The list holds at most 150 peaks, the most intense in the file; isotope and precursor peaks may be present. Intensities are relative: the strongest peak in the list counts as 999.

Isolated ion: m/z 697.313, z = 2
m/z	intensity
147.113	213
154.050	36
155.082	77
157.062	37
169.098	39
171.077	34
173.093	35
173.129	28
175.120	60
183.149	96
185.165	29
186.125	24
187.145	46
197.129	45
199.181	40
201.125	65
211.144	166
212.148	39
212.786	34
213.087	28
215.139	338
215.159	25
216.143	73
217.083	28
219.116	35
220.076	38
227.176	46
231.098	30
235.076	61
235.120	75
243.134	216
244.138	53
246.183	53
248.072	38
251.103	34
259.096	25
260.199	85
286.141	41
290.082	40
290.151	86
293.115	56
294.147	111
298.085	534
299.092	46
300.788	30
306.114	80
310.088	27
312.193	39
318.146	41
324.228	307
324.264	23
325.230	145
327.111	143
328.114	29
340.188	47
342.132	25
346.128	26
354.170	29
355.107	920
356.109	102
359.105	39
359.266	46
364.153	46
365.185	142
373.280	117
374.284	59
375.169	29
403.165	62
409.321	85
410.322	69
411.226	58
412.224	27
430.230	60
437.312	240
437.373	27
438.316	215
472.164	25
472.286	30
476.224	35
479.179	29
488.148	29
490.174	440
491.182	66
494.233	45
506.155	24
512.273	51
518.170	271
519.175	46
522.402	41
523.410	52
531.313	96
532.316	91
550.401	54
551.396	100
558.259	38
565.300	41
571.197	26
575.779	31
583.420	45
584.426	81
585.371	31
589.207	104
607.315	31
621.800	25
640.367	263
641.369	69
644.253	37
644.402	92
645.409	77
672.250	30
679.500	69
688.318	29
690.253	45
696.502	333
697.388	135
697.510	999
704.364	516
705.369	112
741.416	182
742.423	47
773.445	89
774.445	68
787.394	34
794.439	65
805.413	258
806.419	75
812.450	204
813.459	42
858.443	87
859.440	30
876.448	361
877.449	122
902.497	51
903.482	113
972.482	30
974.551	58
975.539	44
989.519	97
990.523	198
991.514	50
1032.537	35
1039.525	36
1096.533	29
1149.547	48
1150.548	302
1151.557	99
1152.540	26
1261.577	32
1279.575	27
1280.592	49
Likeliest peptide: C(+39.99)GPGYATPLEAM(+15.99)K
Estimated confidence: 0.70
Close rivals: something unlisted - 0.30
Fragment matches: {"147.11": "y1", "294.15": "y2", "298.09": "b3", "299.09": "b3 13C", "312.19": "internal TPL", "318.15": "internal PGY", "327.11": "a4", "328.11": "a4 13C", "340.19": "internal PLE", "355.11": "b4", "356.11": "b4 13C", "365.19": "y3", "411.23": "internal PLEA", "430.23": "y4-CH4SO", "490.17": "a5", "491.18": "a5 13C", "518.17": "b5", "519.18": "b5 13C", "558.26": "internal PLEAM(+15.99)", "571.20": "b6-H2O", "589.21": "b6", "607.32": "y5", "640.37": "y6-CH4SO", "641.37": "y6-CH4SO 13C", "672.25": "b7-H2O", "690.25": "b7", "704.36": "y6", "705.37": "y6 13C", "741.42": "y7-CH4SO", "742.42": "y7-CH4SO 13C", "787.39": "y7-H2O", "805.41": "y7", "806.42": "y7 13C", "812.45": "y8-CH4SO", "813.46": "y8-CH4SO 13C", "858.44": "y8-H2O", "859.44": "y8-H2O 13C", "876.45": "y8", "877.45": "y8 13C", "1032.54": "y10-CH4SO", "1096.53": "y10"}

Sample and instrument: Organism: Rattus norvegicus. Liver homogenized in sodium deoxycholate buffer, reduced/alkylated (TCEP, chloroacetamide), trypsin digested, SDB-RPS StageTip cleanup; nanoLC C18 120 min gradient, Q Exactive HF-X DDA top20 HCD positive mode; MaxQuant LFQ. Sample conditions: strain: Sprague-Dawley; material: liver; treatment: none (standard diet alone); dose: 0 mg/kg body weight; medium: standard diet; time: 12 weeks. Protein digestion was performed with trypsin. Fragmented by HCD.